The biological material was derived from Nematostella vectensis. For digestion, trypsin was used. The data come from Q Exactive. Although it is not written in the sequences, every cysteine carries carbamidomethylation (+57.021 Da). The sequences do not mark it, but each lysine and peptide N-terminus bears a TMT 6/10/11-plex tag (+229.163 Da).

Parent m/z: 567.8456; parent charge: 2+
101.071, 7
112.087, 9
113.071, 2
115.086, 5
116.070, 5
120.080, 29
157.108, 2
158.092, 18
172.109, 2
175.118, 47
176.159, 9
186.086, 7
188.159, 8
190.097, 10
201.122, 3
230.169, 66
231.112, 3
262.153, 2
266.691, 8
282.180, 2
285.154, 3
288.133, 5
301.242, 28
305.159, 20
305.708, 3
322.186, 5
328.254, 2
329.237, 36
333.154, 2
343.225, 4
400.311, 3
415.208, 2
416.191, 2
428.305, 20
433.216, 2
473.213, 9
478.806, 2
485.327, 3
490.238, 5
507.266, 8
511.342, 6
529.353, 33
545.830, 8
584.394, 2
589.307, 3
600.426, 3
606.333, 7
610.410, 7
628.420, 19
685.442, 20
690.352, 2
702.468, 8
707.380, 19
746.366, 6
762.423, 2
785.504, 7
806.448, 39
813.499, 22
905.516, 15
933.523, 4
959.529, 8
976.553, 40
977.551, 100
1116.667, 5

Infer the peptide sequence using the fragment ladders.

Precursor m/z = 567.8456, charge = 2+, neutral mass = 1133.677 Da.

y ions in order from the C-terminus, measured from water plus a proton (19.018):
y1 175.118: +156.100 = R
y2 322.186: +147.068 = F
y4 507.266: +185.080 = possibly A + N, or G + Q
y5 606.333: +99.067 = V
y6 707.380: +101.047 = T
y7 806.448: +99.068 = V
From the last y ion to the intact peptide (MH+): 328.24 = V with the terminal +229.16

Beginning at a proton (1.007), read the b ions from the N-terminus:
b1 329.237: +328.230 = V with the terminal +229.16
b2 428.305: +99.068 = V
b3 529.353: +101.048 = T
b4 628.420: +99.067 = V
b5 685.442: +57.022 = G
b6 813.499: +128.057 = Q
Last b ion to MH+ minus water: 303.17 = possibly F + R

The matched peptide reads VVTVGQFR and has a calculated mass of 1133.676 Da.

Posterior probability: 99%
Peak identities: whole tag at 230.17, y1 at 175.12, y7 at 806.45, b1 at 329.24, b3 at 529.35, imm F at 120.08, a1 at 301.24, b6 at 813.50, b5 at 685.44, b2 at 428.31, y2-NH3 at 305.16, b4 at 628.42, y6 at 707.38, y1-NH3 at 158.09, imm R-NH3 at 112.09, y4 at 507.27, a6 at 785.50, int(GQ) at 186.09, imm Q at 101.07, y5 at 606.33, b4-H2O at 610.41, b3-H2O at 511.34, y2 at 322.19, y4-NH3 at 490.24, int(VT) at 201.12, a2 at 400.31, a4 at 600.43, int(VGQ) at 285.15, y5-NH3 at 589.31, int(GQF) at 333.15, y1-H2O at 157.11, y3-NH3 at 433.22, y6-NH3 at 690.35